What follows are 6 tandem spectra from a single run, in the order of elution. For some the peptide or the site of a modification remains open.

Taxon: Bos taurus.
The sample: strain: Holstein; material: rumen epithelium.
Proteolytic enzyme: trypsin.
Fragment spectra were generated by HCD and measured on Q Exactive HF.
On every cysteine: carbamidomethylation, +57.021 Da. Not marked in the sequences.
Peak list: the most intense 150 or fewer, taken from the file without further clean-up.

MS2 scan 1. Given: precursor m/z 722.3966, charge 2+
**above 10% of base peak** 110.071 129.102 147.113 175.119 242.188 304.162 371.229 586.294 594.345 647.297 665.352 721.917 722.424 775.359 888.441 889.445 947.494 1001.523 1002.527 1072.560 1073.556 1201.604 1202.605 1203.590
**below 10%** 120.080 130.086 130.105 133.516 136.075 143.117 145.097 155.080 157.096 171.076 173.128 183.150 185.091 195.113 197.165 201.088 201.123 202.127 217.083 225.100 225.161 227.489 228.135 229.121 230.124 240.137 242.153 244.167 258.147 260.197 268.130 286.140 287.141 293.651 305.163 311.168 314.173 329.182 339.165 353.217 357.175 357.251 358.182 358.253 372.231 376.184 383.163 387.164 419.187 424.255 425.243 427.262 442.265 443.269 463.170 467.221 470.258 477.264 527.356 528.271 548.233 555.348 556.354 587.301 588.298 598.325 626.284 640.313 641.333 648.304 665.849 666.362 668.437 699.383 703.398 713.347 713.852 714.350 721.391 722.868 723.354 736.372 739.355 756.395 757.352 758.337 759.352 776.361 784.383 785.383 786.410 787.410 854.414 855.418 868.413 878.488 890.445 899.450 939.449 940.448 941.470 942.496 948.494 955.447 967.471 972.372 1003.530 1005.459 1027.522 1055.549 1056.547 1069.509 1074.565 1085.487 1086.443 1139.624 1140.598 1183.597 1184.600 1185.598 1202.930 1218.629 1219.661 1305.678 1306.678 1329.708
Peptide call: LKEALLQVEDER isolated at M+1 - confident
Modified residues: none
Elemental formula: C62H107N17O22
Source protein: Myosin-11 (MYH11, A0A3Q1LWN6)
Identified fragments: 175.119 (y1); 201.088 (internal EA); 225.161 (b2-NH3); 228.135 (internal QV); 242.188 (b2); 258.147 (internal KE); 304.162 (y2); 305.163 (y2 isotope); 311.168 (internal KEA-H2O); 314.173 (internal EAL); 329.182 (internal KEA); 339.165 (internal QVE-H2O); 353.217 (b3-H2O); 357.175 (internal QVE); 358.182 (internal QVE isotope); 371.229 (b3); 372.231 (b3 isotope); 419.187 (y3); 424.255 (b4-H2O); 425.243 (b4-NH3); 442.265 (b4); 443.269 (b4 isotope); 470.258 (internal LQVE); 527.356 (a5); 528.271 (y9-NH3++); 548.233 (y4); 555.348 (b5); 556.354 (b5 isotope); 647.297 (y5); 648.304 (y5 isotope); 665.352 (y11++); 665.849 (y11++ isotope); 668.437 (b6); 757.352 (y6-H2O); 758.337 (y6-NH3); 775.359 (y6); 776.361 (y6 isotope); 888.441 (y7); 889.445 (y7 isotope); 890.445 (y7 2nd isotope); 1001.523 (y8); 1002.527 (y8 isotope); 1003.530 (y8 2nd isotope); 1055.549 (y9-NH3); 1056.547 (y9-NH3 isotope); 1072.560 (y9); 1073.556 (y9 isotope); 1074.565 (y9 2nd isotope); 1139.624 (b10); 1183.597 (y10-H2O); 1184.600 (y10-H2O isotope); 1185.598 (y10-H2O 2nd isotope); 1201.604 (y10); 1202.605 (y10 isotope); 1329.708 (y11)

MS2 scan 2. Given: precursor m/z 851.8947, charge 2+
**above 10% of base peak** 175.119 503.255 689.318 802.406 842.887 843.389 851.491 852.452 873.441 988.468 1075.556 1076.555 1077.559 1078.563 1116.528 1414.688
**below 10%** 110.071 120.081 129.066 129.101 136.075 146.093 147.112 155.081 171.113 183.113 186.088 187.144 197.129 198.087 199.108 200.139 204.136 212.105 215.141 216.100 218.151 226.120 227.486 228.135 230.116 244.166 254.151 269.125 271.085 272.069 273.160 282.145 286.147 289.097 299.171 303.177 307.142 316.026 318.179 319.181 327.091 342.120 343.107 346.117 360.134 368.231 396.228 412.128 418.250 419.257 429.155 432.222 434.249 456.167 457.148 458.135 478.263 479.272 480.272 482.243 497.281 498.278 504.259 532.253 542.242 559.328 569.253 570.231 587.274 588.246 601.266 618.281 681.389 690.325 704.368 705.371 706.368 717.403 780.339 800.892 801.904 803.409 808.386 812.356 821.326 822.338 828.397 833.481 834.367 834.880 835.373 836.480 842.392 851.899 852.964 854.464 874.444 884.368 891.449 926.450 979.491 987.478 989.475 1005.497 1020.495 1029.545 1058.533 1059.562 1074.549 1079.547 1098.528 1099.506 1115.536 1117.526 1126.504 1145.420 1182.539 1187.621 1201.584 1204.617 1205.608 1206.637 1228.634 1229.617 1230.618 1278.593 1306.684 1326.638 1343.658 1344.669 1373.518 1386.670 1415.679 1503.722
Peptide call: QCANLQN[Deamidated]AIADAEQR - confident
Modified residues: deamidation on N7
Elemental formula: C67H111N23O27S
Identified fragments: 175.119 (y1); 186.088 (internal AN); 200.139 (internal NL-CO); 228.135 (internal NL); 271.085 (b2-H2O); 272.069 (b2-NH3); 286.147 (y2-NH3); 289.097 (b2); 299.171 (internal ANL); 303.177 (y2); 342.120 (b3-H2O); 343.107 (b3-NH3); 346.117 (internal CAN); 360.134 (b3); 432.222 (y3); 456.167 (b4-H2O); 457.148 (b4-NH3); 503.255 (y4); 504.259 (y4 isotope); 569.253 (b5-H2O); 570.231 (b5-NH3); 601.266 (y5-NH3); 618.281 (y5); 689.318 (y6); 690.325 (y6 isotope); 802.406 (y7); 803.409 (y7 isotope); 842.887 (parent-H2O++); 843.389 (parent-H2O++ isotope); 851.899 (parent++); 873.441 (y8); 874.444 (y8 isotope); 884.368 (b8-NH3); 988.468 (y9); 989.475 (y9 isotope); 1098.528 (y10-H2O); 1099.506 (y10-NH3); 1116.528 (y10); 1117.526 (y10 isotope); 1182.539 (b11-H2O); 1229.617 (y11); 1230.618 (y11 isotope); 1326.638 (y12-NH3); 1343.658 (y12); 1344.669 (y12 isotope); 1414.688 (y13); 1415.679 (y13 isotope)

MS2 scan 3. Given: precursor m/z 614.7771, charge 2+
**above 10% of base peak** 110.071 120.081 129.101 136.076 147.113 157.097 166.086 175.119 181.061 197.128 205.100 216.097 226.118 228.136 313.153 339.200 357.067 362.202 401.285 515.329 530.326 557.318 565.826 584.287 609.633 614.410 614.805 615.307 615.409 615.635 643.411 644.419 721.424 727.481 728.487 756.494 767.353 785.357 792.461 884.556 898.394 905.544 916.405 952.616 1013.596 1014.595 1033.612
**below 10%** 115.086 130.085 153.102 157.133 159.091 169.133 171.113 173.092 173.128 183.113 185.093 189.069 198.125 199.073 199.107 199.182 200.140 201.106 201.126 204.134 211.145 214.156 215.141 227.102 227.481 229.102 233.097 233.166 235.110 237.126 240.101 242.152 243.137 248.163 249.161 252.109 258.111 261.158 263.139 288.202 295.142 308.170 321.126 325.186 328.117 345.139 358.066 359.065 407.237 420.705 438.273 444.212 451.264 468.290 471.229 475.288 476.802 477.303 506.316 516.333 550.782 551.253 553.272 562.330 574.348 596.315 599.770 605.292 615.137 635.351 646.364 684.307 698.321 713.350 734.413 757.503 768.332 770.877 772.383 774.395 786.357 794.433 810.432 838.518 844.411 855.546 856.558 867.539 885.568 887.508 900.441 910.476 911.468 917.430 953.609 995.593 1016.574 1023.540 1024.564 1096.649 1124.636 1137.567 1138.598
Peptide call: TMTIHNSMFF - leaning
Identified fragments: 110.071 (imm. H); 120.081 (imm. F); 166.086 (y1); 205.100 (a2); 233.097 (b2); 295.142 (y2-H2O); 313.153 (y2); 584.287 (b5); 698.321 (b6); 767.353 (b7-H2O); 768.332 (b7-NH3); 785.357 (b7); 786.357 (b7 isotope); 898.394 (b8-H2O); 916.405 (b8)

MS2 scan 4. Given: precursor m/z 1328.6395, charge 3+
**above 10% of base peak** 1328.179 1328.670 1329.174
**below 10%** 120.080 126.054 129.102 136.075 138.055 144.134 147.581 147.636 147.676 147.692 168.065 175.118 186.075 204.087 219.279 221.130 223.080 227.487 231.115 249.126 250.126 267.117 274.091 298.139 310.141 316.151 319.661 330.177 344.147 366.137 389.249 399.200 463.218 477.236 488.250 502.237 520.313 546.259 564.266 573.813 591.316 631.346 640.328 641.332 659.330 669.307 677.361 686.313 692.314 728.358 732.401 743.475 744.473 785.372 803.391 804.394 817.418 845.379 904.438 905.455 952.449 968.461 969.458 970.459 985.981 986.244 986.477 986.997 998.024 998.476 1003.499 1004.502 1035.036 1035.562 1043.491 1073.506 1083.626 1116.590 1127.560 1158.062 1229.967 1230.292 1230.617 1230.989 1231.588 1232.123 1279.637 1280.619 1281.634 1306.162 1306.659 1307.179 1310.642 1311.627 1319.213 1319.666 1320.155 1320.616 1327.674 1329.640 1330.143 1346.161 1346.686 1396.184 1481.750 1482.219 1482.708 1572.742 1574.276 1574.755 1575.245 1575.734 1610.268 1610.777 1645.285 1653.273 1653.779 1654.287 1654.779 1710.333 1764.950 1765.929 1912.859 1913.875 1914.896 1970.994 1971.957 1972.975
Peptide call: FTVDTISAGQGDVMVFVEDPEGNKEEALVTPDSDKNK isolated at M+2 - tentative; alternatively FTVDTISAGQGDVMVFVEDPEGN[Deamidated]KEEALVTPDSDKNK isolated at M+1 - doubtful
Source protein: Filamin B (FLNB, E1BKX7)
Identified fragments (best match): 120.080 (imm. F); 129.102 (y1-H2O); 221.130 (a2); 231.115 (b2-H2O); 249.126 (b2); 298.139 (internal TVD-H2O); 316.151 (internal TVD); 330.177 (b3-H2O); 344.147 (internal VED); 389.249 (y3); 463.218 (b4); 546.259 (b5-H2O); 564.266 (b5); 591.316 (y5); 659.330 (b6-H2O); 677.361 (b6); 785.372 (y7-H2O); 803.391 (y7); 804.394 (y7 isotope); 817.418 (b8-H2O); 904.438 (y8); 985.981 (y18++); 986.477 (y9-NH3); 1003.499 (y9); 1004.502 (y9 isotope); 1043.491 (y19++); 1116.590 (y10); 1280.619 (y23++); 1346.161 (y24++); 1653.273 (y31++); 1653.779 (y31++ isotope); 1654.287 (y31++ 2nd isotope); 1654.779 (y31++ 3rd isotope); 1970.994 (y18)

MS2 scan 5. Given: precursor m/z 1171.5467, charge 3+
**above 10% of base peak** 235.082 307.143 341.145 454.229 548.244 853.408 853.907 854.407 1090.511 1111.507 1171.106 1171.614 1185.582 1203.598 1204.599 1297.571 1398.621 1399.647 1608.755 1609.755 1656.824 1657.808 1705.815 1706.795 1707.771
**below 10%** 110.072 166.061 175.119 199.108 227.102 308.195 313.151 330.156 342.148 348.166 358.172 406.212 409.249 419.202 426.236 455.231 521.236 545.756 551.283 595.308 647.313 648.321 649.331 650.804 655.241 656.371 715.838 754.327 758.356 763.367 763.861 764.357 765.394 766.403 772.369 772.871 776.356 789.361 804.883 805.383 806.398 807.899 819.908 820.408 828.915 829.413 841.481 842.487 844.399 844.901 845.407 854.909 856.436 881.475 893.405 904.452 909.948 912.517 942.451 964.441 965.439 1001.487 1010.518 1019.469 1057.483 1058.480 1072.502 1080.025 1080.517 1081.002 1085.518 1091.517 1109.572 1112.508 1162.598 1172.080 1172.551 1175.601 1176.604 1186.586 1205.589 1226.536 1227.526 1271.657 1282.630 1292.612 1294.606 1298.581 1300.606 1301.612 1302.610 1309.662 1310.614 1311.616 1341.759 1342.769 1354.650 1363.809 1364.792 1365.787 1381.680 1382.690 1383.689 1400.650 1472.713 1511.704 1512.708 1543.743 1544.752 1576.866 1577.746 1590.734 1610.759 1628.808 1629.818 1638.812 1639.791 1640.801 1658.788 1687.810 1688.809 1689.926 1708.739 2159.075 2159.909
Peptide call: SHCIAEVEKDAIPENLPPLTADFAEDKDVCK isolated at M+1 - doubtful; alternatively SHCIAEVEKDAIPEN[Deamidated]LPPLTADFAEDKDVCK - doubtful
Identified fragments (best match): 110.072 (imm. H); 307.143 (y2); 308.195 (internal LPP); 341.145 (internal PEN); 342.148 (internal PEN isotope); 406.212 (y3); 454.229 (internal IPEN); 455.231 (internal IPEN isotope); 521.236 (y4); 551.283 (internal PENLP); 595.308 (internal PPLTAD); 649.331 (y5); 764.357 (y6); 804.883 (y14++); 805.383 (y14++ isotope); 844.399 (y15-H2O++); 844.901 (y15-H2O++ isotope); 845.407 (y15-H2O++ 2nd isotope); 853.408 (y15++); 853.907 (y15++ isotope); 854.407 (y15++ 2nd isotope); 854.909 (y15++ 3rd isotope); 893.405 (y7); 909.948 (y16++); 964.441 (y8); 965.439 (y8 isotope); 1080.025 (y19++); 1080.517 (y19++ isotope); 1111.507 (y9); 1112.508 (y9 isotope); 1226.536 (y10); 1297.571 (y11); 1298.581 (y11 isotope); 1398.621 (y12); 1511.704 (y13); 1512.708 (y13 isotope); 1590.734 (y14-H2O); 1608.755 (y14); 1609.755 (y14 isotope); 1610.759 (y14 2nd isotope); 1687.810 (y15-H2O); 1688.809 (y15-H2O isotope); 1705.815 (y15)

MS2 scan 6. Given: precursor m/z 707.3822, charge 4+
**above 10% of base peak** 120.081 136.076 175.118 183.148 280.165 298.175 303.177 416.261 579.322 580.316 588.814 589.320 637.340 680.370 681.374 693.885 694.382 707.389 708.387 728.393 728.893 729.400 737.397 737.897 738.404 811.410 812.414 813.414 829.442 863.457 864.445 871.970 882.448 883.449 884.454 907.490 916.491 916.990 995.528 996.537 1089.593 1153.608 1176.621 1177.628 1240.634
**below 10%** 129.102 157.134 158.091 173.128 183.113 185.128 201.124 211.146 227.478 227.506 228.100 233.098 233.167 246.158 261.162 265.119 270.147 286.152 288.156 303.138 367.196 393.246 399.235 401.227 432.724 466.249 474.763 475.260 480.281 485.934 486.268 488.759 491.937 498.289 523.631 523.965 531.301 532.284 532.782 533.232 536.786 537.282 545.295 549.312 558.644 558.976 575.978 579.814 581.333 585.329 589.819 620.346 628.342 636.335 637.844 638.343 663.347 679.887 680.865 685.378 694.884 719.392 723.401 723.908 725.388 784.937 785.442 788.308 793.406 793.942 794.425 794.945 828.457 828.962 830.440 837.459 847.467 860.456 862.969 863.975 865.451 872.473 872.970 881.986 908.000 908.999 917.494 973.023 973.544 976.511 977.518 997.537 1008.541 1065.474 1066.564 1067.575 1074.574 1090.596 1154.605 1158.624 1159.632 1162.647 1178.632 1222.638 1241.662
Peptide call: KSEKENIFLSPLSISSALAMTYLGAR - leaning
Identified fragments: 120.081 (imm. F); 136.076 (imm. Y); 157.134 (internal AL-CO); 158.091 (y1-NH3); 173.128 (internal LS-CO); 175.118 (y1); 183.113 (internal LS-H2O); 183.148 (internal PL-CO); 185.128 (internal AL); 201.124 (internal LS); 211.146 (internal PL); 246.158 (y2); 261.162 (internal IF); 265.119 (internal TY); 270.147 (internal SIS-H2O); 280.165 (internal LSP-H2O); 286.152 (y3-NH3); 288.156 (internal SIS); 298.175 (internal LSP); 303.177 (y3); 399.235 (y4-NH3); 416.261 (y4); 432.724 (y8-H2O++); 488.759 (b8++); 491.937 (b13+++); 498.289 (internal PLSIS); 536.786 (b9-NH3++); 545.295 (b9++); 558.644 (b15+++); 558.976 (b15+++ isotope); 579.322 (y5); 579.814 (b10-H2O++); 588.814 (b10++); 589.320 (b10++ isotope); 589.819 (b10++ 2nd isotope); 628.342 (b11-H2O++); 637.340 (b11++); 637.844 (b11++ isotope); 638.343 (b11++ 2nd isotope); 663.347 (y6-NH3); 680.370 (y6); 681.374 (y6 isotope); 685.378 (b12-NH3++); 693.885 (b12++); 694.382 (b12++ isotope); 694.884 (b12++ 2nd isotope); 728.393 (b13-H2O++); 728.893 (b13-H2O++ isotope); 729.400 (b13-H2O++ 2nd isotope); 737.397 (b13++); 737.897 (b13++ isotope); 738.404 (b13++ 2nd isotope); 784.937 (b14-H2O++); 785.442 (b14-H2O++ isotope); 793.406 (y7-H2O); 793.942 (b14++); 811.410 (y7); 812.414 (y7 isotope); 813.414 (y7 2nd isotope); 828.457 (b15-H2O++); 828.962 (b15-H2O++ isotope); 829.442 (b7); 830.440 (b7 isotope); 837.459 (b15++); 860.456 (y17-H2O++); 864.445 (y8-H2O); 865.451 (y8-H2O isotope); 871.970 (b16-H2O++); 872.473 (b16-H2O++ isotope); 872.970 (b16-H2O++ 2nd isotope); 882.448 (y8); 883.449 (y8 isotope); 884.454 (y8 2nd isotope); 907.490 (b17-H2O++); 908.000 (b17-H2O++ isotope); 916.491 (b17++); 916.990 (b17++ isotope); 917.494 (b17++ 2nd isotope); 973.023 (b18++); 976.511 (b8); 977.518 (b8 isotope); 995.528 (y9); 996.537 (y9 isotope); 997.537 (y9 2nd isotope); 1008.541 (b19++); 1066.564 (y10); 1067.575 (y10 isotope); 1089.593 (b9); 1090.596 (b9 isotope); 1153.608 (y11); 1154.605 (y11 isotope); 1158.624 (b10-H2O); 1159.632 (b10-H2O isotope); 1176.621 (b10); 1177.628 (b10 isotope); 1178.632 (b10 2nd isotope); 1222.638 (y12-H2O); 1240.634 (y12); 1241.662 (y23++)